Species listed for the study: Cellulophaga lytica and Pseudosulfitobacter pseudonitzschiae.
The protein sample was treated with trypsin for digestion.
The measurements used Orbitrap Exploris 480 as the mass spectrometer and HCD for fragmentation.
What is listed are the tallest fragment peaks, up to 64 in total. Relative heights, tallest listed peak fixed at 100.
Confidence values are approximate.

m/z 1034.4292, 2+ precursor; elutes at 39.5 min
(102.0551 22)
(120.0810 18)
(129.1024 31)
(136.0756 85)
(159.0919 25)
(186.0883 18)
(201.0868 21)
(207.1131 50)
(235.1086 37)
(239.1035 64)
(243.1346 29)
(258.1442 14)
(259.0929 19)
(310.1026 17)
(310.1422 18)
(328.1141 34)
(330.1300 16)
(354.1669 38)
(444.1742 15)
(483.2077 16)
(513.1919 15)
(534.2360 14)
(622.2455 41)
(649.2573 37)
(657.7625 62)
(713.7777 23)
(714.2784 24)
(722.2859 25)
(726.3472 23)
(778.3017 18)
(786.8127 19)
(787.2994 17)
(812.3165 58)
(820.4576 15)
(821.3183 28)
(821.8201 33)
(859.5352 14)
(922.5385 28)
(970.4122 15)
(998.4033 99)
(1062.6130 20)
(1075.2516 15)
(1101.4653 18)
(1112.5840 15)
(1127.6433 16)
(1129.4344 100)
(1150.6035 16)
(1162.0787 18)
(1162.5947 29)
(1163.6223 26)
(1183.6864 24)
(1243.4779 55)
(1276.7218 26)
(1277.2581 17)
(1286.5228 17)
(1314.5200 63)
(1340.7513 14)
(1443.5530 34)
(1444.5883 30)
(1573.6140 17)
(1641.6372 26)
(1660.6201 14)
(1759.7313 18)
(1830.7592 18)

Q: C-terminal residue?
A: Glycine, symbol G.

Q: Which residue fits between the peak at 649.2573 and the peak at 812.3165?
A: The separation is 163.0592, consistent with tyrosine (Y) at residue mass 163.0633.

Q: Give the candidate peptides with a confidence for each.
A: DFDRDYWMNAEESVAYG
Confidence: 99%
Runners-up: -

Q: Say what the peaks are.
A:
239.1035  y2
310.1422  y3
534.2360  b4
649.2573  b5
812.3165  b6
998.4033  b7
1129.4344  b8
1243.4779  b9
622.2455  b9(2+)
1314.5200  b10
657.7625  b10(2+)
1443.5530  b11
722.2859  b11(2+)
786.8127  b12(2+)
713.7777  b11-NH3(2+)
778.3017  b12-NH3(2+)
1641.6372  b13-H2O
821.3183  b13-H2O(2+)
821.8201  b13-NH3(2+)
235.1086  a2
1286.5228  a10
186.0883  internal NA
201.0868  internal AE
258.1442  internal SVA
259.0929  internal EE
330.1300  internal AEE
444.1742  internal NAEE
102.0551  immonium E
120.0810  immonium F
136.0756  immonium Y
159.0919  immonium W
714.2784  b11-NH3(2+)+i

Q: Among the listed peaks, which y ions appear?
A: y2 and y3.